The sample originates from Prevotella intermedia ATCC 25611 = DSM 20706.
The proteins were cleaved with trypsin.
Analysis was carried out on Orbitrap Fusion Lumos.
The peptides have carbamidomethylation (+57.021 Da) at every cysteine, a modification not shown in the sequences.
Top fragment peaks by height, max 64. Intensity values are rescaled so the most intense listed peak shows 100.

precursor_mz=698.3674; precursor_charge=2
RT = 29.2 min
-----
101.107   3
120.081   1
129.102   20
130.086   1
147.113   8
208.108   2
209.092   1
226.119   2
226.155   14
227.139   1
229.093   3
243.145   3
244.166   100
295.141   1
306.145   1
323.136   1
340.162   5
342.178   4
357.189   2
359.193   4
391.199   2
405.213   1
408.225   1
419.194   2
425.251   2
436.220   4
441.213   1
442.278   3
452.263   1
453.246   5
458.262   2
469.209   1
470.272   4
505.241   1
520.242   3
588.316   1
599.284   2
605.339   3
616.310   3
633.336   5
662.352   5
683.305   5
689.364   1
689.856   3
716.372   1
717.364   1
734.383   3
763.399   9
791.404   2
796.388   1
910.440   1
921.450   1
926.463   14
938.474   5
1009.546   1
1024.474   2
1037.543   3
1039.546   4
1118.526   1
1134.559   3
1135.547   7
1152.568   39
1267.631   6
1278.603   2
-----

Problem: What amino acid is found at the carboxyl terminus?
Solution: K = lysine.

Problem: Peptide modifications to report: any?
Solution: No modification to report.

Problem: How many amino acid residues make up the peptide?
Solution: Length: 12 residues.

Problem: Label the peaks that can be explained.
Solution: 147.113 y1 | 244.166 y2 | 359.193 y3 | 458.262 y4 | 662.352 y6 | 763.399 y7 | 926.463 y8 | 1039.546 y9 | 1267.631 y11 | 243.145 b2 | 357.189 b3 | 470.272 b4 | 633.336 b5 | 734.383 b6 | 791.404 b7 | 938.474 b8 | 1037.543 b9 | 1152.568 b10 | 129.102 y1-18 | 130.086 y1-17 | 226.155 y2-18 | 227.139 y2-17 | 226.119 b2-17 | 340.162 b3-17 | 452.263 b4-18 | 453.246 b4-17 | 616.310 b5-17 | 716.372 b6-18 | 717.364 b6-17 | 921.450 b8-17 | 1134.559 b10-18 | 1135.547 b10-17 | 101.107 a1 | 442.278 a4 | 605.339 a5 | 1009.546 a9 | 689.364 precursor-18^2 | 689.856 precursor-17^2 | 229.093 int. NN | 306.145 int. TGF | 342.178 int. NNL | 391.199 int. NLY | 405.213 int. TGFV | 419.194 int. GFVD | 469.209 int. YTGF | 505.241 int. NNLY | 120.081 imm. F

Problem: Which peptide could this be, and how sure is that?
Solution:
#1 KNNLYTGFVDPK, 0.99

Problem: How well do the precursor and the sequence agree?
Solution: The m/z calculates to 698.3670, so the error is +0.6 ppm.